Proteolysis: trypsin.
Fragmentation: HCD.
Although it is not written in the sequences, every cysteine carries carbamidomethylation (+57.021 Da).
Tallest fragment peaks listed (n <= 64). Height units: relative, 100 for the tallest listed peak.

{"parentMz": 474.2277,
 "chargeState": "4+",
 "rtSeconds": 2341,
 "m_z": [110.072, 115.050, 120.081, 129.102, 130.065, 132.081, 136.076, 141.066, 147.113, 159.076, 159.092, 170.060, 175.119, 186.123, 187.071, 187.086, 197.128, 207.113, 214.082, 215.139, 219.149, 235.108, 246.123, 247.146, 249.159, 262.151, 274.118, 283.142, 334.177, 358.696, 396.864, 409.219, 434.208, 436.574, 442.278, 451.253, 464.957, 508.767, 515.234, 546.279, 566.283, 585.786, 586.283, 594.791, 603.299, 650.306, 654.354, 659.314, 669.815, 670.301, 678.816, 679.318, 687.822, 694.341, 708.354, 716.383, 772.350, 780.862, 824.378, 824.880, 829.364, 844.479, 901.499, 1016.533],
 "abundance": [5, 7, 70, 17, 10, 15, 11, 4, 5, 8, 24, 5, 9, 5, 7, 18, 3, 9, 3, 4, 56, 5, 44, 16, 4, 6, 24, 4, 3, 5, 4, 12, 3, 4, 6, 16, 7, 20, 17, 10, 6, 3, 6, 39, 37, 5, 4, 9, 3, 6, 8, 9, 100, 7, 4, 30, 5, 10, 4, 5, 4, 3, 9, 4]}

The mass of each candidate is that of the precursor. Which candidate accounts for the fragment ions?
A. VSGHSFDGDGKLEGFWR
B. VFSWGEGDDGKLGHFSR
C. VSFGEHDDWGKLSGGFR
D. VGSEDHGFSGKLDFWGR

B

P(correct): 0.99
Annotated peaks:
imm. H: 110.072
imm. F: 120.081
int(GE-CO): 159.076
imm. W: 159.092
y1: 175.119
int(GK): 186.123
int(GE): 187.071
int(FS-CO): 207.113
a2: 219.149
int(FS): 235.108
int(SW-CO): 246.123
b2: 247.146
y2: 262.151
int(SW): 274.118
b3: 334.177
y6++: 358.696
y11+++: 396.864
y3: 409.219
y8++: 451.253
y9++: 508.767
y4: 546.279
y10++: 566.283
y11-H2O++: 585.786
y11++: 594.791
y5: 603.299
y12-H2O++: 650.306
y12++: 659.314
y13-H2O++: 678.816
y13-H2O++ isotope: 679.318
y13++: 687.822
y6: 716.383
y14-NH3++: 772.350
y14++: 780.862
y15++: 824.378
y15++ isotope: 824.880
y7: 844.479
y8: 901.499
y9: 1016.533